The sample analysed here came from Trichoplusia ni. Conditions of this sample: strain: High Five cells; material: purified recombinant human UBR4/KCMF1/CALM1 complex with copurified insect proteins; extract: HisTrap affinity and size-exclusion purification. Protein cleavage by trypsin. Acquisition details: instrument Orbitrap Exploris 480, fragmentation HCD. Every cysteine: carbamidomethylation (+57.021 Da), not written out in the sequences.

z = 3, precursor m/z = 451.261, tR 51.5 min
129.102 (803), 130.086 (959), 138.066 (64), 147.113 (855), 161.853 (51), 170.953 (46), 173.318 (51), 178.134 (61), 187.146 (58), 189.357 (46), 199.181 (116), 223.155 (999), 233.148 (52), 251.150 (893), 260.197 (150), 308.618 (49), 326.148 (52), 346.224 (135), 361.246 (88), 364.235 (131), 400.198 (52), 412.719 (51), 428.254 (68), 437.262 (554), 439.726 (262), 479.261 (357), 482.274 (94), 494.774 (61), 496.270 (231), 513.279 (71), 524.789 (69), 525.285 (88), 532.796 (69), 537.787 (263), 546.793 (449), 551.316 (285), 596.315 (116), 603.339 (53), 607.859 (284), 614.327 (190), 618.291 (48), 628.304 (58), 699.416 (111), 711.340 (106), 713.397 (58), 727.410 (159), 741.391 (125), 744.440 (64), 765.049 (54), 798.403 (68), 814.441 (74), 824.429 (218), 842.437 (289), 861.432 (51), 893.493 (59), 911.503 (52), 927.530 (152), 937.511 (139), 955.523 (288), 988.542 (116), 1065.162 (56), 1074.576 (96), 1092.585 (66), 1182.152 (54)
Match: HLIDNRELTLK - 99%
Modifications: none
Bond coverage: 8 of 10
Protein match: Gastrula zinc finger protein xFG20-1-like isoform X2 (LOC113505463, A0A7E5WUL1)
Position in protein: 543-553
Protein's organism: Trichoplusia ni
Precursor neutral mass: 1350.761 Da
Labelled peaks: 129.102: y1-H2O, 130.086: y1-NH3, 147.113: y1, 223.155: a2, 251.150: b2, 260.197: y2, 346.224: b3-H2O, 361.246: y3, 364.235: b3, 428.254: y7-H2O^2, 437.262: y7^2, 439.726: b7^2, 479.261: b4, 494.774: y8^2, 496.270: b8^2, 513.279: int NREL, 537.787: b9-H2O^2, 546.793: b9^2, 551.316: y9^2, 603.339: b10^2, 607.859: y10^2, 988.542: y8, 1074.576: b9-H2O, 1092.585: b9